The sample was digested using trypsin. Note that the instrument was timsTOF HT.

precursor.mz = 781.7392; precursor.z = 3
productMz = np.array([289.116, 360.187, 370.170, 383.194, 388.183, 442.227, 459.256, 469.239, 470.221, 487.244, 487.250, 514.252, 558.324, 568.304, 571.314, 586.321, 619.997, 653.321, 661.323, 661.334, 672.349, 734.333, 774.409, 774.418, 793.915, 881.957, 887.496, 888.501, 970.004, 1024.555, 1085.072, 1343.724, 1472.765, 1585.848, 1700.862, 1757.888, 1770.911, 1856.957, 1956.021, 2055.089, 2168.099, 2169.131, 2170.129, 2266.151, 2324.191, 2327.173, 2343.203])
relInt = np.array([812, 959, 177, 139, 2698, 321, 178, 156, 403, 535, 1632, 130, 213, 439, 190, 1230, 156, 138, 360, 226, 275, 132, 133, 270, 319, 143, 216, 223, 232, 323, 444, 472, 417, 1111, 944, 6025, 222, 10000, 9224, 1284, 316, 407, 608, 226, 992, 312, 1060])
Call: SSNVVVGDLEGYVHLLSQVDGR (confident)
Formula: C101H163N29O35
Precursor error: +3.9 ppm
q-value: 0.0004
Measured neutral mass: 2342.196 Da
Cleavage: one end was not made by the enzyme
Order not fixed by the main ion series: G11-V13, S17-R22
Annotation: 661.323: y_6, 774.409: y_7, 887.496: y_8, 1024.555: y_9, 1343.724: y_12, 672.349: y_12 2+, 1472.765: y_13, 1585.848: y_14, 1700.862: y_15, 1757.888: y_16, 1856.957: y_17, 1956.021: y_18, 2055.089: y_19, 2169.131: y_20, 1085.072: y_20 2+, 289.116: b_3, 388.183: b_4, 487.250: b_5, 586.321: b_6, 970.004: y_18-NH3 2+, 370.170: b_4-H2O, 469.239: b_5-H2O, 470.221: b_5-NH3, 568.304: b_6-H2O, 360.187: a_4, 459.256: a_5, 558.324: a_6, 2343.203: precursor, 888.501: y_8 M+1, 2170.129: y_20 M+1